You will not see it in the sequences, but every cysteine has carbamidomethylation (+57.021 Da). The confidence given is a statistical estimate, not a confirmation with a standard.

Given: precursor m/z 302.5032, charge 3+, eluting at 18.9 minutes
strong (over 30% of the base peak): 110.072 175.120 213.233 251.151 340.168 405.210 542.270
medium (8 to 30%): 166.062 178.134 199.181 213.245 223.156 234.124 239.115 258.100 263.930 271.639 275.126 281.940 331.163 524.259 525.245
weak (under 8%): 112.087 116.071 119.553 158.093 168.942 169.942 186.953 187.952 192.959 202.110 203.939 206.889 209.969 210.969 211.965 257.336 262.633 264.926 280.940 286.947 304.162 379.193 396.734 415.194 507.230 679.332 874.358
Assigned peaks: 175.120 = y1, 304.162 = y2, 405.210 = y3, 542.270 = y4, 271.639 = y4 2+, 679.332 = y5, 340.168 = y5 2+, 251.151 = b4 2+, 158.093 = y1-NH3, 524.259 = y4-H2O, 525.245 = y4-NH3, 262.633 = y4-H2O 2+, 331.163 = y5-H2O 2+, 199.181 = a2, 239.115 = int HT, 275.126 = int HH, 110.072 = Imm-H, 112.087 = Imm-R-NH3
Interpretation: LLHHTER
ID confidence: 99%
Modifications: none; Mass error: -0.1 ppm; Matched intensity: 62%; Backbone bonds with an ion: 5 of 6; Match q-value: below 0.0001; Protein: Angiogenic factor with G patch and FHA domains 1 (AGGF1, Q8N302); Position in protein: 49-55; Neutral mass: 904.488 Da; Order taken from the database: none

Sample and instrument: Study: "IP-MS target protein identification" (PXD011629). Sample conditions: material: SDS-PAGE gel band of immunoprecipitate; treatment: immunoprecipitation with monoclonal antibody; extract: antibody pull-down, in-gel digest. The protein sample was treated with trypsin for digestion. Fragmentation by HCD.